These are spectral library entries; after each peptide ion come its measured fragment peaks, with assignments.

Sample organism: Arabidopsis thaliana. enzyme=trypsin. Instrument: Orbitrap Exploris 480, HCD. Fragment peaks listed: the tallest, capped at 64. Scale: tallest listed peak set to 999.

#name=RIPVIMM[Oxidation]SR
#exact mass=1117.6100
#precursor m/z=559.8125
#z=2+
m/z (Th)	int	Annotation
157.11	49	y1-H2O
158.09	12	y1-NH3
175.12	28	y1
183.15	11
225.17	38
242.20	27	a2
245.13	17	y2-NH3
253.17	12	b2-NH3
270.19	23	b2
393.22	11
438.32	11	a4
466.32	11	b4
483.80	25
490.81	45
506.80	11
518.81	17
519.30	74
527.82	999	precursor-CH4SO²⁺
550.81	16	precursor-H2O²⁺
551.30	27	precursor-NH3²⁺
551.41	21	a5
579.40	32	b5
710.44	25	b6
785.44	77	y7-CH4SO
849.44	30	y7
898.52	33	y8-CH4SO
962.53	16	y8
995.58	23
ID confidence: fairly confident
Alternative assignments: RIPVIM[Oxidation]MSR (doubtful)

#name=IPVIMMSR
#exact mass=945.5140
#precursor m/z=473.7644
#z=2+
m/z (Th)	int	Annotation
120.08	209
127.86	75
127.88	73
129.10	195
130.09	165
131.08	116
133.09	201
147.11	184
159.08	300
169.13	494
175.12	112	y1
183.15	169	a2
191.09	91
192.86	86
197.13	475
211.14	118	b2
233.17	83
235.11	466
261.16	170
272.16	93
310.21	93	b3
417.22	409	y7²⁺
431.26	247
522.30	92
524.24	334	y4
530.33	342
588.84	97
637.32	999	y5
677.40	427
736.39	538	y6
833.44	344	y7
847.51	117
ID confidence: confident